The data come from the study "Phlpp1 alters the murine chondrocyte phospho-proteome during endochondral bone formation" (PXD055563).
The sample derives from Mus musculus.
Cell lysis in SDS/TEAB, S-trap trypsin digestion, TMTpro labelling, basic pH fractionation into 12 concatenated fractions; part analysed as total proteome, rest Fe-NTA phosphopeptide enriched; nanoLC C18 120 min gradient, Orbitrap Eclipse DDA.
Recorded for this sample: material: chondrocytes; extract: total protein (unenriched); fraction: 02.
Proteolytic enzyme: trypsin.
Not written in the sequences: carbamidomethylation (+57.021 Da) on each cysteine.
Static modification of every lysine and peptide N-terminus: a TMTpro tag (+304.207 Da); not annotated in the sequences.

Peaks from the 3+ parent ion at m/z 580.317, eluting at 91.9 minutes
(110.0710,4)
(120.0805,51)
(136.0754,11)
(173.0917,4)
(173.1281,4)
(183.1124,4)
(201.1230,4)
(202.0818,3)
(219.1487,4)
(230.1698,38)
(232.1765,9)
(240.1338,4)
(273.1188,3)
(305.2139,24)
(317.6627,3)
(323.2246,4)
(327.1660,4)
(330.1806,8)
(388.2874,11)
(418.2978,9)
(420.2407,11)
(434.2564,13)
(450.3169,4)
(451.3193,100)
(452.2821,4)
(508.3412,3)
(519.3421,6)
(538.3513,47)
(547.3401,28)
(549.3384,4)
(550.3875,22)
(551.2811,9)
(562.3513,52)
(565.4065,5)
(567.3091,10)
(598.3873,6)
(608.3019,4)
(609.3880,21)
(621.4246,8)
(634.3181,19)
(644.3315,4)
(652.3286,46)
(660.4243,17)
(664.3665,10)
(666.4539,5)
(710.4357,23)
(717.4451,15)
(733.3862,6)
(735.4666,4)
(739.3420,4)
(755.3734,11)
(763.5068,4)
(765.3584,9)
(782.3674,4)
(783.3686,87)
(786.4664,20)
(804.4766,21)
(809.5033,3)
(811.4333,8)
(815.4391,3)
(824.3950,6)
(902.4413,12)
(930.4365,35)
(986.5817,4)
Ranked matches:
1. DMTMFVTASK (prob. 99%)
Mods: only the fixed ones | Theoretical neutral mass: 1737.9291 Da | Matched intensity: 56% | Order taken from the database: none
Ions assigned:
(110.0710,4) <n/a>
(120.0805,51) <immonium F>
(136.0754,11) <n/a>
(173.0917,4) <int. TA>
(173.1281,4) <int. VT-CO>
(183.1124,4) <int. VT-H2O>
(201.1230,4) <int. VT>
(202.0818,3) <n/a>
(219.1487,4) <n/a>
(230.1698,38) <n/a>
(232.1765,9) <n/a>
(240.1338,4) <n/a>
(273.1188,3) <n/a>
(305.2139,24) <intact tag>
(317.6627,3) <n/a>
(323.2246,4) <n/a>
(327.1660,4) <n/a>
(330.1806,8) <n/a>
(388.2874,11) <n/a>
(418.2978,9) <n/a>
(420.2407,11) <b1>
(434.2564,13) <n/a>
(450.3169,4) <n/a>
(451.3193,100) <y1>
(452.2821,4) <n/a>
(508.3412,3) <n/a>
(519.3421,6) <n/a>
(538.3513,47) <y2>
(547.3401,28) <n/a>
(549.3384,4) <n/a>
(550.3875,22) <n/a>
(551.2811,9) <b2>
(562.3513,52) <n/a>
(565.4065,5) <n/a>
(567.3091,10) <n/a>
(598.3873,6) <n/a>
(608.3019,4) <n/a>
(609.3880,21) <y3>
(621.4246,8) <n/a>
(634.3181,19) <b3-H2O>
(644.3315,4) <n/a>
(652.3286,46) <b3>
(660.4243,17) <n/a>
(664.3665,10) <n/a>
(666.4539,5) <n/a>
(710.4357,23) <y4>
(717.4451,15) <n/a>
(733.3862,6) <n/a>
(735.4666,4) <n/a>
(739.3420,4) <n/a>
(755.3734,11) <a4>
(763.5068,4) <n/a>
(765.3584,9) <b4-H2O>
(782.3674,4) <n/a>
(783.3686,87) <b4>
(786.4664,20) <n/a>
(804.4766,21) <n/a>
(809.5033,3) <y5>
(811.4333,8) <n/a>
(815.4391,3) <n/a>
(824.3950,6) <n/a>
(902.4413,12) <a5>
(930.4365,35) <b5>
(986.5817,4) <n/a>